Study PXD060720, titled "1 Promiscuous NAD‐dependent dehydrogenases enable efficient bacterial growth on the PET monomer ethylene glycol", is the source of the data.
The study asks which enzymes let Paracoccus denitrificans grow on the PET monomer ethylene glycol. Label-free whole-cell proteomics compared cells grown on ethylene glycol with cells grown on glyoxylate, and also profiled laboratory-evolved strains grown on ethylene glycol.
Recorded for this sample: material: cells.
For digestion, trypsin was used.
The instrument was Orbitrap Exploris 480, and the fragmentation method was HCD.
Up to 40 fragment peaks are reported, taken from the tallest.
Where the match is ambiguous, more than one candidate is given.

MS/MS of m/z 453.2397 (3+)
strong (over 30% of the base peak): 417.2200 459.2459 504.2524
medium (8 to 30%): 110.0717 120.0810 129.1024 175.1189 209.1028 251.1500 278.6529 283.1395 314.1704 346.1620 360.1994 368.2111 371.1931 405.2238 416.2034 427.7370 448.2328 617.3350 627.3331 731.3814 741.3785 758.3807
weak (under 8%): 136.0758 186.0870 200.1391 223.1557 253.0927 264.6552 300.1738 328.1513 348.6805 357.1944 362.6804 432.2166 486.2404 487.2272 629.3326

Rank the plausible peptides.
{"AHHLPANLSGGQR": "confident, 99%"}

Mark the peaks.
y(1) at 175.1189 | y(3) at 360.1994 | y(4) at 417.2200 | y(5) at 504.2524 | y(6) at 617.3350 | y(7) at 731.3814 | b(2) at 209.1028 | b(3) at 346.1620 | b(4) at 459.2459 | b(5)++ at 278.6529 | b(6) at 627.3331 | b(6)++ at 314.1704 | b(7) at 741.3785 | b(7)++ at 371.1931 | b(8)++ at 427.7370 | y(5)-H2O at 486.2404 | y(5)-NH3 at 487.2272 | b(3)-H2O at 328.1513 | b(7)-NH3++ at 362.6804 | int AN at 186.0870 | int HL-CO at 223.1557 | int HL at 251.1500 | int PAN at 283.1395 | Imm-H at 110.0717

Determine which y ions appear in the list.
y1, y3, y4, y5, y6 and y7.

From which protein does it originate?
ABC transporter related protein (Pden_0034, A1AY07), residues 134 to 146.

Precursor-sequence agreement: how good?
Theory gives m/z 453.2410; the error is then -2.8 ppm.

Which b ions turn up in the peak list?
b2, b3, b4, b5, b6, b7 and b8.